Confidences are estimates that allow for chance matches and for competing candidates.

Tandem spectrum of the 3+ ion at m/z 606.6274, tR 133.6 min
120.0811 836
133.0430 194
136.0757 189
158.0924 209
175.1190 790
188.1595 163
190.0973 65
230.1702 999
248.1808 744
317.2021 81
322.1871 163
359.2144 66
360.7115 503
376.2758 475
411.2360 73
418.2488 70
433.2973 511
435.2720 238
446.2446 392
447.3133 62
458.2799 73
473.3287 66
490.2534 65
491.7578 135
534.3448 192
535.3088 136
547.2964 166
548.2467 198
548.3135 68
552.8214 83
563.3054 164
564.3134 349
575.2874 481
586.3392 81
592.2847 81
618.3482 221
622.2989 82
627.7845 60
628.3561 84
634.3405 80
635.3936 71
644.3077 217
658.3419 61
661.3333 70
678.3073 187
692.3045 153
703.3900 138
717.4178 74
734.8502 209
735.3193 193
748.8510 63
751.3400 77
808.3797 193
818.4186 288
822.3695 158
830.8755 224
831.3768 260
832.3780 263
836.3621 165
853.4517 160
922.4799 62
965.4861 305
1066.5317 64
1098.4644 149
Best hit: (tmt)-SEEC(cam)TFDRELFR (confident)
Mods: a TMT 6/10/11-plex tag on the N-terminus and carbamidomethylation on C4 | Chemical formula: C75[13C]4H121N20[15N]O26S | Error: -0.7 ppm | Intensity explained: 57% | Cleavages seen: 10 of 11 | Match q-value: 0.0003 | Species: Homo sapiens | Order not fixed by the main ion series: F6-D7
Assigned peaks: 175.1190 (y(1) +R), 322.1871 (y(2) +F), 435.2720 (y(3) +L), 564.3134 (y(4) +E), 360.7115 (y(5)^2 +R), 491.7578 (y(7)^2 +FD), 622.2989 (y(9)^2 +C(cam)T), 751.3400 (y(11)^2 +EE), 317.2021 (b(1) +(tmt)-S), 446.2446 (b(2) +E), 575.2874 (b(3) +E), 735.3193 (b(4) +C(cam)), 836.3621 (b(5) +T), 1098.4644 (b(7) +FD), 627.7845 (b(8)^2 +R), 692.3045 (b(9)^2 +E), 748.8510 (b(10)^2 +L), 158.0924 (y(1)-17), 703.3900 (y(5)-17), 818.4186 (y(6)-17), 965.4861 (y(7)-17), 1066.5317 (y(8)-17), 678.3073 (y(10)-17^2), 418.2488 (a(2)), 547.2964 (a(3)), 548.2467 (internal FDRE), 120.0811 (imm(F)), 133.0430 (imm(C(cam))), 230.1702 (tag ion)

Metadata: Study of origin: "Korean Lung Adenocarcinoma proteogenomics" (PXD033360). The material is from Homo sapiens. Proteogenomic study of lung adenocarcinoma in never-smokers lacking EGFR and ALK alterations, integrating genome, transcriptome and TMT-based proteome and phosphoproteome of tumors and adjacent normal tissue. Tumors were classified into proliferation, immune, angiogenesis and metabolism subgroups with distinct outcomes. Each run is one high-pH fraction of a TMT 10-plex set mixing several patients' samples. Protein digestion was performed with trypsin. For these measurements the instrument was Q Exactive and fragmentation was done by HCD.